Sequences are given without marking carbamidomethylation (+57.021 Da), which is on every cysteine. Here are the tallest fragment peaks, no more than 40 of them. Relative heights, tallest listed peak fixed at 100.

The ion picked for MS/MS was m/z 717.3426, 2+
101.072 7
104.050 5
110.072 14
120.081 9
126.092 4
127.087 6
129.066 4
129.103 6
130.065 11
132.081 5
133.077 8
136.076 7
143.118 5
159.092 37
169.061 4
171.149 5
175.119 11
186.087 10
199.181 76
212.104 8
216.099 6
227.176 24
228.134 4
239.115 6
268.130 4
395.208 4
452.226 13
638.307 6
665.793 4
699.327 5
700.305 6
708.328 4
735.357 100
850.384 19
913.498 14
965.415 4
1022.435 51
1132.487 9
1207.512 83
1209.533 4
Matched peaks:
175.119,y1
395.208,y3
452.226,y4
638.307,y5
735.357,y6
850.384,y7
965.415,y8
1022.435,y9
1207.512,y11
227.176,b2
699.327,b7
1132.487,y10-H2O
199.181,a2
186.087,int(GQ)
101.072,imm Q
136.076,imm Y
159.092,imm W
Interpretation: LIGQGDDPWGGYR [0.99]
Calculated monoisotopic mass: 1432.6735 Da; Mass error: -2.0 ppm; Intensity explained: 76%; Cleavages seen: 9 of 12; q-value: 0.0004; Protein match: UPF0312 protein PA0423 (PA0423, Q9I690); Species: Pseudomonas aeruginosa; Neutral mass: 1432.671 Da; Order not shown by the fragments: G3-Q4, G11-Y12

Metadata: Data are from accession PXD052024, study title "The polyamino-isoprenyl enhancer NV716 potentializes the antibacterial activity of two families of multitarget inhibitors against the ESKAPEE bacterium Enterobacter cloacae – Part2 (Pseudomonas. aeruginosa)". The sample was obtained from Pseudomonas aeruginosa BWHPSA046. Sample details: strain: PAO1; material: total cell lysate; extract: streptavidin enrichment of desthiobiotin-clicked proteins. Digestion was done with trypsin. These spectra were measured on Q Exactive Plus. Fragment peaks have been charge-reduced to 1+ wherever their charge could be determined.